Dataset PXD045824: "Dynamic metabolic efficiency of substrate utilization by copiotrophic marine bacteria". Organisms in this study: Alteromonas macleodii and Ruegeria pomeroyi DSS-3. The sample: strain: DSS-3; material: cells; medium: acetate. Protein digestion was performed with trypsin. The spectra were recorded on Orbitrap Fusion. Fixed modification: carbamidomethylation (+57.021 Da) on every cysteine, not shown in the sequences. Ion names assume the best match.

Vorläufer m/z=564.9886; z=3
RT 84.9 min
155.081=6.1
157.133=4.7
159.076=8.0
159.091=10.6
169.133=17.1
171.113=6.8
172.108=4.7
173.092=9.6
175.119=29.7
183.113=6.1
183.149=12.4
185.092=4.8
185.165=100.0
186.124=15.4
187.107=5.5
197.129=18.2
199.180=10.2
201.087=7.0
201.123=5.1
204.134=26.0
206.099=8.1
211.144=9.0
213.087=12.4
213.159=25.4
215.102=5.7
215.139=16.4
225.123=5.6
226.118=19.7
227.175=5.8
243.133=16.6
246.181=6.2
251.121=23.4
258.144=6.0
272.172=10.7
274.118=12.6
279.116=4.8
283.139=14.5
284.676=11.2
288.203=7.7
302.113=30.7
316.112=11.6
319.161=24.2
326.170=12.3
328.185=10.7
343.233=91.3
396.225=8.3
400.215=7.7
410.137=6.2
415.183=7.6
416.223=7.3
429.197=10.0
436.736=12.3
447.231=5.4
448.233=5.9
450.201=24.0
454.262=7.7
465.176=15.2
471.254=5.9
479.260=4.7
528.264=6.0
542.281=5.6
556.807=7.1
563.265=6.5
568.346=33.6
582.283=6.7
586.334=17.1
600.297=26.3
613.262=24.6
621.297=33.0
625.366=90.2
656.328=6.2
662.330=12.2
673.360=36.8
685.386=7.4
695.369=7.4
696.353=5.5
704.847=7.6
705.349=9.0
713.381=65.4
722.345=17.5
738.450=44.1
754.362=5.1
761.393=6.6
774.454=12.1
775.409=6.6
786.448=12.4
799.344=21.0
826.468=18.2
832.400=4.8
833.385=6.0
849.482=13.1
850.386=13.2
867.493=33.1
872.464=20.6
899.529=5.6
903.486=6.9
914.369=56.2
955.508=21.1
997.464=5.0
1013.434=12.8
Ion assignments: [(246.181, "y2 +VK"), (343.233, "y3 +P"), (568.346, "y5 +PQ"), (284.676, "y5++"), (625.366, "y6 +G"), (738.450, "y7 +L"), (867.493, "y8 +E"), (186.124, "b2 +GK"), (400.215, "b4 +VD"), (471.254, "b5 +A"), (600.297, "b6 +E"), (713.381, "b7 +L"), (826.468, "b8 +I"), (955.508, "b9 +E"), (454.262, "y4-NH3"), (849.482, "y8-H2O"), (582.283, "b6-H2O"), (695.369, "b7-H2O"), (696.353, "b7-NH3"), (685.386, "a7"), (283.139, "int(GPQ)"), (316.112, "int(DAE)"), (396.225, "int(LGPQ)"), (415.183, "int(VDAE)"), (429.197, "int(DAEL)")]
First choice: GKVDAELIELGPQPVK, 0.99
PTMs: none; Formula: C76H129N19O24; Theoretical neutral mass: 1691.9458 Da; Bond coverage: 11 of 15; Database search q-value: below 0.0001; Source protein: Adenylate/guanylate cyclase (SPO3650, Q5LMB3); Protein positions: 142-157; Observed mass: 1691.944 Da
Probable second peptide in the scan: IVDWYMDGK, 2+, precursor 563.77. Ions: y2 204.134, b2 213.159, y3 319.161, b3 328.185, y4 450.201, y5 613.262, y6 799.344, y7 914.369, y8 1013.434